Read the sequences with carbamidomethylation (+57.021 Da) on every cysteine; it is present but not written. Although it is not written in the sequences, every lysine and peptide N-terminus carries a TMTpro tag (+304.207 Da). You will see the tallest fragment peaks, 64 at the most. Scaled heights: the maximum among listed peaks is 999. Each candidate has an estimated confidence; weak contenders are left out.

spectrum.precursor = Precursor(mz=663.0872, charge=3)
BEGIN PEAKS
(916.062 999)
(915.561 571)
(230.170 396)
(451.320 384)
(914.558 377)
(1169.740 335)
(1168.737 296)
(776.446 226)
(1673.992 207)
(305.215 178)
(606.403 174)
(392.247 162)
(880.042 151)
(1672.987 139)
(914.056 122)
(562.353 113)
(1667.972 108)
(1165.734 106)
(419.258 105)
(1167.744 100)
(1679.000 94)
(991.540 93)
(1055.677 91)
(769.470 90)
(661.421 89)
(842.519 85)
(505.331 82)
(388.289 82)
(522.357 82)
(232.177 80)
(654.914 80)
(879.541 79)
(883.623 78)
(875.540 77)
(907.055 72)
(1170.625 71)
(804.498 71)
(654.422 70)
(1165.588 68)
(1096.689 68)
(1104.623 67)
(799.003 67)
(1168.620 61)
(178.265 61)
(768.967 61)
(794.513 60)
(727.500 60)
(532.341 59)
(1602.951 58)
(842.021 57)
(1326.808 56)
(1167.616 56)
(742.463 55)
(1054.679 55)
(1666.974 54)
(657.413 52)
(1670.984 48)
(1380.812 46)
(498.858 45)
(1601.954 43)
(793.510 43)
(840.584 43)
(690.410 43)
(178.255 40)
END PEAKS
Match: SLGVDSQIKK
Probability: 0.99
Lower-ranked matches: nothing close
PTMs: only the fixed ones | Elemental formula: C70[13C]21H158N16[15N]6O25 | Calculated mass: 1986.2295 Da | Precursor error: +5.2 ppm | Explained intensity: 24% | Backbone bonds with an ion: 8 of 9 | Organism: Mus musculus
Peak identities:
ion	m/z
y1	451.320
y2	883.623
y3^2+	498.858
y5^2+	606.403
b1	392.247
b2	505.331
b3	562.353
b4	661.421
b5	776.446
b7	991.540
b8	1104.623
b9^2+	768.967
y6-18^2+	654.914
p-17^3+	657.413
intact tag	305.215
b9^2+ iso1	769.470

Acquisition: The sample was prepared from Mus musculus. Sample details: material: heart. The protease here was trypsin. The mass spectrometer used was Orbitrap Fusion Lumos, with HCD as the fragmentation method.